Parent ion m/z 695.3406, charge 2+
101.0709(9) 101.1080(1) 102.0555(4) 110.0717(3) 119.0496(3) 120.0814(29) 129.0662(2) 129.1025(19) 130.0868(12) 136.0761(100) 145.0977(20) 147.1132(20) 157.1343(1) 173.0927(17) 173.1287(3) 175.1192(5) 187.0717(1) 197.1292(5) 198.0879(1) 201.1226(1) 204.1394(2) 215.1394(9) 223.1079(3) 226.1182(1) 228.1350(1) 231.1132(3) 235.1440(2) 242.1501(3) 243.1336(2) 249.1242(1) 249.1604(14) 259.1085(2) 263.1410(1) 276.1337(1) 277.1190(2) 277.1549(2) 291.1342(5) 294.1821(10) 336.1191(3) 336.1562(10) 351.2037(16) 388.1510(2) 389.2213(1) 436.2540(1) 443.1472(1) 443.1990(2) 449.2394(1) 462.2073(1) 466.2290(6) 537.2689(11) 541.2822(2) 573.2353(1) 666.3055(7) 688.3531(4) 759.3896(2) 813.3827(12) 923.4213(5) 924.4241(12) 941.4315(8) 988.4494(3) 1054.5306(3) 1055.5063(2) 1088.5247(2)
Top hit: TAYIQFEADGFK
Estimated probability: 99%
Modified residues: none | Theoretical neutral mass: 1388.6612 Da | Intensity explained: 78% | Cleavages seen: 10 of 11 | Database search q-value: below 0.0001 | Observed mass: 1388.667 Da
What each peak is: 147.1132 (y1), 294.1821 (y2), 351.2037 (y3), 466.2290 (y4), 537.2689 (y5), 666.3055 (y6), 813.3827 (y7), 941.4315 (y8), 1054.5306 (y9), 173.0927 (b2), 336.1562 (b3), 449.2394 (b4), 129.1025 (y1-H2O), 130.0868 (y1-NH3), 277.1549 (y2-NH3), 923.4213 (y8-H2O), 924.4241 (y8-NH3), 145.0977 (a2), 187.0717 (AD internal), 242.1501 (IQ internal), 249.1242 (FE-CO internal), 259.1085 (FE-H2O internal), 276.1337 (QF internal), 277.1190 (FE internal), 389.2213 (IQF internal), 101.0709 (imm Q), 101.1080 (imm K), 102.0555 (imm E), 120.0814 (imm F), 136.0761 (imm Y)

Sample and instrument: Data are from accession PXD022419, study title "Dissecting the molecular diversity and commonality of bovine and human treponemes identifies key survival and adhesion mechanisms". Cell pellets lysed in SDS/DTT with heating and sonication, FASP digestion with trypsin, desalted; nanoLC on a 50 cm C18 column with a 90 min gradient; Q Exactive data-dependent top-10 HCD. Sample details: material: cell pellet. Enzyme: trypsin. Measurements were performed with Q Exactive as the instrument.